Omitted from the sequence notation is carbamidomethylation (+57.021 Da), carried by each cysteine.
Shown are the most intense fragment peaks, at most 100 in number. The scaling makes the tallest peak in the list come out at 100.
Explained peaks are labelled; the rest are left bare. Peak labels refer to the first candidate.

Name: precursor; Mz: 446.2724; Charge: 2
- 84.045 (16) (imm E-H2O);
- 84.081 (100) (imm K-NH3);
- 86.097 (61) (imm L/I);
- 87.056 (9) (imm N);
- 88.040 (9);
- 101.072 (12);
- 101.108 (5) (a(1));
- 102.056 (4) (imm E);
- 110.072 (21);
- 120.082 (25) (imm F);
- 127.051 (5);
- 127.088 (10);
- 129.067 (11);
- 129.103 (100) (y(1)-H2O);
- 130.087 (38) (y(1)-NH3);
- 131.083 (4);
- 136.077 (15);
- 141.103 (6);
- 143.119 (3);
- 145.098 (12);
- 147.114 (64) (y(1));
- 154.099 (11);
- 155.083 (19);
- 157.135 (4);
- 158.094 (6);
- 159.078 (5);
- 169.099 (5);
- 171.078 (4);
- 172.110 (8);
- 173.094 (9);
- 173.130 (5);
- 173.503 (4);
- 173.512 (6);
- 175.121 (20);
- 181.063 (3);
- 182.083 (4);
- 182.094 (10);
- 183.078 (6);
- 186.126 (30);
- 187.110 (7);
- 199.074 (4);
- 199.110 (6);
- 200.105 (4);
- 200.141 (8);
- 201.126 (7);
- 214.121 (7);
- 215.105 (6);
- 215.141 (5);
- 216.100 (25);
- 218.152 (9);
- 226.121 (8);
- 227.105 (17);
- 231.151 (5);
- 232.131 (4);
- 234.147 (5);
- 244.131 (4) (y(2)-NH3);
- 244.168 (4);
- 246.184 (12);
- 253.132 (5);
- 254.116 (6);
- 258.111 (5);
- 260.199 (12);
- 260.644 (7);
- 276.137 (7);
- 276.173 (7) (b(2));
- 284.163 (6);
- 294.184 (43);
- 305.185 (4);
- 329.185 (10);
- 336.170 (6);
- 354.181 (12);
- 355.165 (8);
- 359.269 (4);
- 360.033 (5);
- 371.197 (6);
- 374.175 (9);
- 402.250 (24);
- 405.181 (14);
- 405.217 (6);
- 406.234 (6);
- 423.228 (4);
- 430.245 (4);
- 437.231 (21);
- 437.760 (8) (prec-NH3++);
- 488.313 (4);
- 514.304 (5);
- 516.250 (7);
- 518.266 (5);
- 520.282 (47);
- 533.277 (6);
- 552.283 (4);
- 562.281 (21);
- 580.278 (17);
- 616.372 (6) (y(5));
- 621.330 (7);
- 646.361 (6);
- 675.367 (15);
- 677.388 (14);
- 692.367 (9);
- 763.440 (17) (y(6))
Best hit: KFIELNK, probability 35%; KFQLVEK, probability 15%; KFQLEVK, probability 10%; another sequence or form, probability 40%

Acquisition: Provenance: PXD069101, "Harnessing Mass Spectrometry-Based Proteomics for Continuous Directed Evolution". The biological source of the sample is Saccharomyces cerevisiae. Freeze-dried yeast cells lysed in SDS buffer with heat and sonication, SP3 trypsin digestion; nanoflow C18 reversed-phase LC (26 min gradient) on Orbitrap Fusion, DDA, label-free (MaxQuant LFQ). Conditions of this sample: method: nano C18 LC, Orbitrap Fusion DDA, label-free. Proteins were subjected to digestion with trypsin. The spectra were recorded with HCD fragmentation.